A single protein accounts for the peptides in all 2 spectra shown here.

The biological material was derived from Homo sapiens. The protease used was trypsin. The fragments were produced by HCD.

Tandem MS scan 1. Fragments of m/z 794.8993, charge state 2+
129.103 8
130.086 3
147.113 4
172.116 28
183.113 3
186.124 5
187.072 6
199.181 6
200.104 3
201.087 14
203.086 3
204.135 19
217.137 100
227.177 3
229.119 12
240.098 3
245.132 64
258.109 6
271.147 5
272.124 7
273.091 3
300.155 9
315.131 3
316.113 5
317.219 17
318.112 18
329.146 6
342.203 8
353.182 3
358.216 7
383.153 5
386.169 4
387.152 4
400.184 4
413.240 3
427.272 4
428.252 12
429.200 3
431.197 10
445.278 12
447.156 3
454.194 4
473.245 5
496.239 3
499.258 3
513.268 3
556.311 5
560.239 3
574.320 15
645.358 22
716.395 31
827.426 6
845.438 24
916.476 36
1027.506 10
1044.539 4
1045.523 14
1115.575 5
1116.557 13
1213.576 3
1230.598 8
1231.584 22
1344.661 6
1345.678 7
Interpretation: MLIDAQ(deam)AEAAEQLGK (very high, 99%)
Matched peaks:
y1	147.11
y2	204.14
y3	317.22
y4	445.28
y5	574.32
y6	645.36
y7	716.40
y8	845.44
y9	916.48
y10	1045.52
y11	1116.56
y12	1231.58
y13	1344.66
b2	245.13
b3	358.22
b4	473.25
y1-H2O	129.10
y1-NH3	130.09
y2-H2O	186.12
y4-NH3	428.25
y5-H2O	556.31
y8-H2O	827.43
y10-H2O	1027.51
y12-H2O	1213.58
a2	217.14
DA internal	187.07
LI-CO internal	199.18
AQ(deam) internal	201.09
LI internal	227.18
ID internal	229.12
EQ-H2O internal	240.10
EQ internal	258.11
AQ(deam)A internal	272.12
IDA internal	300.16
DAQ(deam) internal	316.11
AEQ internal	329.15
LID internal	342.20
DAQ(deam)A internal	387.15
AAEQ internal	400.18
LIDA internal	413.24
IDAQ(deam) internal	429.20

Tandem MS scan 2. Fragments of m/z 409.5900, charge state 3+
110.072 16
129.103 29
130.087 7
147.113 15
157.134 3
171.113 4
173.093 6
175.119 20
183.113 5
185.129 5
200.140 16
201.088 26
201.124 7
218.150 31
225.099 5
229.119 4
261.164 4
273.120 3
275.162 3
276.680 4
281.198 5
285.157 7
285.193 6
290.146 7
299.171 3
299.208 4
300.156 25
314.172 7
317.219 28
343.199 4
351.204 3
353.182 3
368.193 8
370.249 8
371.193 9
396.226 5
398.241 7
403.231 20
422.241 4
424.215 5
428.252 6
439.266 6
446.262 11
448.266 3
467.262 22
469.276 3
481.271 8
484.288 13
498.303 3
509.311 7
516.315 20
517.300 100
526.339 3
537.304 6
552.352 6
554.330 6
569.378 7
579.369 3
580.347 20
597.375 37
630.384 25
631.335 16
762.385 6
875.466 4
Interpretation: AKVANIIAEVAK (high, 90%)
Matched peaks:
y1	147.11
y2	218.15
y3	317.22
y4	446.26
y5	517.30
y6	630.38
b2	200.14
b3	299.21
b4	370.25
b5	484.29
b6	597.38
y1-H2O	129.10
y1-NH3	130.09
y2-NH3	201.12
y4-H2O	428.25
b2-NH3	183.11
b3-H2O	281.20
b5-NH3	467.26
b6-NH3	580.35
a6	569.38
IA-CO internal	157.13
VA internal	171.11
AE-CO internal	173.09
IA internal	185.13
AE internal	201.09
EV internal	229.12
VAN internal	285.16
ANI internal	299.17
AEV internal	300.16
IAE internal	314.17
AEVA internal	371.19
VANI internal	398.24

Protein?
Rap1 GTPase-GDP dissociation stimulator 1 (RAP1GDS1, P52306).

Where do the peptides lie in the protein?
AKVANIIAEVAK (66-77), MLIDAQAEAAEQLGK (428-442).

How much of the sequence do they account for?
They cover 4% of the protein, 27 of its 607 residues.